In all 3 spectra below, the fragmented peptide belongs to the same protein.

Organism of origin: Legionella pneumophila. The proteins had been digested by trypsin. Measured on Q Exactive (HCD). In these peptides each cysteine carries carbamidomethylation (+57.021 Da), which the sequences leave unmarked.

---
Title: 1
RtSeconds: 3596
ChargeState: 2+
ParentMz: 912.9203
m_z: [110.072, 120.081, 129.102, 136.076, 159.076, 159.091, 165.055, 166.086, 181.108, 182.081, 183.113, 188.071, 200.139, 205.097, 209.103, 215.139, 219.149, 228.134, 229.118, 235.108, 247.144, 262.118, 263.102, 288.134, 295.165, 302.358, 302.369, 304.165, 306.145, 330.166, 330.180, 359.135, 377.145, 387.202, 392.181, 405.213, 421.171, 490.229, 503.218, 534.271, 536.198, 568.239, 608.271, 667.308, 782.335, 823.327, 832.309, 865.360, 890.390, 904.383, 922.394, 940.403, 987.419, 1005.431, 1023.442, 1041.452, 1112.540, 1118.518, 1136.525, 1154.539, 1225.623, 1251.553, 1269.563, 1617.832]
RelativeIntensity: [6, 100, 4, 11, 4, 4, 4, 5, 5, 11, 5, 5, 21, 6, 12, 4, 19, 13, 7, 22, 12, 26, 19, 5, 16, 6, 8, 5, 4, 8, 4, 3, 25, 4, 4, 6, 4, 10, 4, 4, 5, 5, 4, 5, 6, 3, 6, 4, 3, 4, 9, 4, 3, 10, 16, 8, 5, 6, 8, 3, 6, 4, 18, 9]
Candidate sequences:
1) VFGTFDDGTTIDFNIY	99%
Annotated peaks:
* 120.081 = F immonium
* 136.076 = Y immonium
* 159.076 = internal GT
* 182.081 = y1
* 200.139 = internal NI-CO
* 205.097 = internal FG
* 215.139 = internal TI
* 219.149 = a2
* 228.134 = internal NI
* 229.118 = internal ID
* 235.108 = internal FD-CO
* 247.144 = b2
* 262.118 = internal FN
* 263.102 = internal FD
* 288.134 = internal FGT-H2O
* 295.165 = y2
* 304.165 = b3
* 306.145 = internal FGT
* 330.166 = internal TID
* 377.145 = internal DFN
* 387.202 = b4-H2O
* 392.181 = y3-NH3
* 405.213 = b4
* 421.171 = internal GTFD
* 490.229 = internal IDFN
* 534.271 = b5-H2O
* 667.308 = b6
* 782.335 = b7
* 922.394 = b9-H2O
* 940.403 = b9
* 1023.442 = b10-H2O
* 1041.452 = b10
* 1136.525 = b11-H2O
* 1154.539 = b11
* 1251.553 = b12-H2O
* 1269.563 = b12

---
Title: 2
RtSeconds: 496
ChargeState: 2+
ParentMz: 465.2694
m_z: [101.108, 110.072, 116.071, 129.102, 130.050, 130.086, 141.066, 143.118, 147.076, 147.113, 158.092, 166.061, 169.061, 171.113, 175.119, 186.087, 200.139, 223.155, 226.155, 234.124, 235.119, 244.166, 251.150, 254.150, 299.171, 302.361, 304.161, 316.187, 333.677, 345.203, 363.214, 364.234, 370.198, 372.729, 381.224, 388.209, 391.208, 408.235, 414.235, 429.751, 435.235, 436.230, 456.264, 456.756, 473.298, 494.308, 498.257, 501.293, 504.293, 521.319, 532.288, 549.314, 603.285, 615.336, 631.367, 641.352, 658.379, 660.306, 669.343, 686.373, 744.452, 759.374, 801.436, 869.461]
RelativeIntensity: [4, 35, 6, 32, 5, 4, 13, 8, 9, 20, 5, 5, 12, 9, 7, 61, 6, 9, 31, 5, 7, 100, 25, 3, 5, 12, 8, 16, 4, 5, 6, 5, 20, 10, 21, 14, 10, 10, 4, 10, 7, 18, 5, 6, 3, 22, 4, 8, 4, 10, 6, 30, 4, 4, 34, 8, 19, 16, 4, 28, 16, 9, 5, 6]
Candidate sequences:
1) ANLHLHPK	99%
Annotated peaks:
* 101.108 = K immonium
* 110.072 = H immonium
* 129.102 = y1-H2O
* 130.086 = y1-NH3
* 147.113 = y1
* 158.092 = a2
* 169.061 = b2-NH3
* 186.087 = b2
* 223.155 = internal LH-CO
* 226.155 = y2-H2O
* 235.119 = internal HP
* 244.166 = y2
* 251.150 = internal LH
* 299.171 = b3
* 316.187 = y5^2
* 363.214 = y3-H2O
* 364.234 = internal LHL
* 372.729 = y6^2
* 381.224 = y3
* 388.209 = internal HLH
* 408.235 = a4
* 429.751 = y7^2
* 436.230 = b4
* 456.264 = parent-H2O^2
* 456.756 = parent-NH3^2
* 494.308 = y4
* 501.293 = internal LHLH
* 521.319 = a5
* 532.288 = b5-NH3
* 549.314 = b5
* 631.367 = y5
* 658.379 = a6
* 669.343 = b6-NH3
* 686.373 = b6
* 744.452 = y6

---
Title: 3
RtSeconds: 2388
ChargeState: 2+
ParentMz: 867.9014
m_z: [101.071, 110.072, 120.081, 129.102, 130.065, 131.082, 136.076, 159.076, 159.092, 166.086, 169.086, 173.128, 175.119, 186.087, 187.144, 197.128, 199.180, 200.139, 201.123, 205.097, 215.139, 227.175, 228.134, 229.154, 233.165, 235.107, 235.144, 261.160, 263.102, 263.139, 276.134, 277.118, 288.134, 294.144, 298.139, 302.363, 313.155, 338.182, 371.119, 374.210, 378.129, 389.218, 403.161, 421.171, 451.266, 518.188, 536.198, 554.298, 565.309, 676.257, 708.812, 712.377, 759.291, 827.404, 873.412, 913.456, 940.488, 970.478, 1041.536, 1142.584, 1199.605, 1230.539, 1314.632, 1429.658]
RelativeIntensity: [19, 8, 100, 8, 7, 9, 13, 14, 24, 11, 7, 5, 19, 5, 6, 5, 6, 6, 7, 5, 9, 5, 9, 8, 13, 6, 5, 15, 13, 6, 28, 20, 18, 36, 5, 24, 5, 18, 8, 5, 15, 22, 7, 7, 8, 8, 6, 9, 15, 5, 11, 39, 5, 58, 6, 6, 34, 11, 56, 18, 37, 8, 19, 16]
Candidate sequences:
1) GTFDDGTTIDFNIYR	99%
Annotated peaks:
* 120.081 = F immonium
* 131.082 = a2
* 136.076 = Y immonium
* 159.076 = b2
* 175.119 = y1
* 187.144 = internal TI-CO
* 197.128 = internal TI-H2O
* 200.139 = internal NI-CO
* 215.139 = internal TI
* 228.134 = internal NI
* 235.107 = internal FD-CO
* 263.102 = internal FD
* 288.134 = b3-H2O
* 338.182 = y2
* 378.129 = internal FDD
* 403.161 = b4-H2O
* 421.171 = b4
* 451.266 = y3
* 518.188 = b5-H2O
* 536.198 = b5
* 565.309 = y4
* 676.257 = b7-H2O
* 712.377 = y5
* 827.404 = y6
* 940.488 = y7
* 1041.536 = y8
* 1142.584 = y9
* 1199.605 = y10
* 1314.632 = y11
* 1429.658 = y12

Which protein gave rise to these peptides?
VirK protein (C3928_04335, A0A0C9PG21).

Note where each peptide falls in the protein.
ANLHLHPK (21-28), VFGTFDDGTTIDFNIY (61-76), GTFDDGTTIDFNIYR (63-77).

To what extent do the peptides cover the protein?
19% of the protein: 25 of 134 residues.